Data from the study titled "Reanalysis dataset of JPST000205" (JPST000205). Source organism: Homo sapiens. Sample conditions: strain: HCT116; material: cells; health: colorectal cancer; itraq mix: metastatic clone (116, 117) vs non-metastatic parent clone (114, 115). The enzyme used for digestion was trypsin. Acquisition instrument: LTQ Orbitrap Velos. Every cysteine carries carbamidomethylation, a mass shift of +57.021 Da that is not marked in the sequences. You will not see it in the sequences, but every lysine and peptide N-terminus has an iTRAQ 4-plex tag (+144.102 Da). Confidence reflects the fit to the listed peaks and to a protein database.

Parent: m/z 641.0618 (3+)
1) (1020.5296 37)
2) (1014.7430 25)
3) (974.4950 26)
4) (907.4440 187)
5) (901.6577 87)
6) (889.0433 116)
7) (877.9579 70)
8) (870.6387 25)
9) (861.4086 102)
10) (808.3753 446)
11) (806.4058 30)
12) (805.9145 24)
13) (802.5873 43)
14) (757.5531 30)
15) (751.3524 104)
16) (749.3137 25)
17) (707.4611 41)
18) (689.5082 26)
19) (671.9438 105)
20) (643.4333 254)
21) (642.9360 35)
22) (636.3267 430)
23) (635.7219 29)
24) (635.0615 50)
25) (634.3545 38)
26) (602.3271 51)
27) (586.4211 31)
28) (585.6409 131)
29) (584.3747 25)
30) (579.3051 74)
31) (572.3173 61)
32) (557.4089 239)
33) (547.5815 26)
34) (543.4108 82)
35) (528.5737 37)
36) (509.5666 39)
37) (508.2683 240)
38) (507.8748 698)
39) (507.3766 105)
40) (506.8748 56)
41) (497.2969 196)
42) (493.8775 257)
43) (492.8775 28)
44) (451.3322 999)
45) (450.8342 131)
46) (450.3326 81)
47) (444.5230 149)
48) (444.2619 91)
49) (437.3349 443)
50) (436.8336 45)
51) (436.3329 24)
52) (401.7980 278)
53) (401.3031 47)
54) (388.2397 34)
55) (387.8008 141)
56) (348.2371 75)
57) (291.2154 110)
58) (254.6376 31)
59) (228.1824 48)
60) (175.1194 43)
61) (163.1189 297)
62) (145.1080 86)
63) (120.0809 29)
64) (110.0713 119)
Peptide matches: {"KKLVIVGDGACGK": 0.99}
Modifications: only the fixed ones; Calculated mass: 1920.1678 Da; Share of listed intensity explained: 58%; Bonds covered: 11 of 12; Neutral mass: 1920.164 Da; Residues whose order the peaks leave open: K1-K2
Marked peaks:
m/z 451.3322: b4++
m/z 507.8748: b5++
m/z 808.3753: y7
m/z 636.3267: y5
m/z 401.7980: b3++
m/z 643.4333: b8++
m/z 508.2683: y3
m/z 557.4089: b6++
m/z 907.4440: y8
m/z 291.2154: y1
m/z 671.9438: b9++
m/z 751.3524: y6
m/z 901.6577: b4
m/z 145.1080: whole tag
m/z 348.2371: y2
m/z 579.3051: y4
m/z 635.0615: prec-H2O+++
m/z 802.5873: b3
m/z 707.4611: b10++
m/z 1020.5296: y9
m/z 254.6376: y3++
m/z 689.5082: b2
m/z 1014.7430: b5